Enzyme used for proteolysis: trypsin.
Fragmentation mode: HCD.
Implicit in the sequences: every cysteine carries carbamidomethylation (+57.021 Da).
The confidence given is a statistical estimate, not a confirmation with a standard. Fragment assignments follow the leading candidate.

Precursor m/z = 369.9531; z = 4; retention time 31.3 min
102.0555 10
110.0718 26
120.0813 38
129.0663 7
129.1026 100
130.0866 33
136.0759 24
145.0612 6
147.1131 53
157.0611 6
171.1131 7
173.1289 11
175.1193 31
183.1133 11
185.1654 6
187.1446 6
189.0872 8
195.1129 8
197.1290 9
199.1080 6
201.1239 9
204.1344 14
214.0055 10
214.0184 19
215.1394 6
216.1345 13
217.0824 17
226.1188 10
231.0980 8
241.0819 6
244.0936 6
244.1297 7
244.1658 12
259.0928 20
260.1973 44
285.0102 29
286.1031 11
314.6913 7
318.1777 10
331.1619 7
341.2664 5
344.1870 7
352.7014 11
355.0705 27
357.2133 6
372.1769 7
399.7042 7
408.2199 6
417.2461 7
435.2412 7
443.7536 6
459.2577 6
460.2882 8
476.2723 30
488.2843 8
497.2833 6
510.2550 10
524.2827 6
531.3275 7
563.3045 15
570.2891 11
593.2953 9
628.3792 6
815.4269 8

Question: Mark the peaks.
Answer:
147.1131: y1
260.1973: y2
476.2723: y4
563.3045: y5
216.1345: b2
331.1619: b3
459.2577: b4
344.1870: b6++
815.4269: b7
408.2199: b7++
129.1026: y1-H2O
130.0866: y1-NH3
199.1080: b2-NH3
399.7042: b7-NH3++
357.2133: DKL internal
102.0555: immonium E

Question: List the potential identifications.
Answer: SKDKLDQVSSEIK (confidence 99%)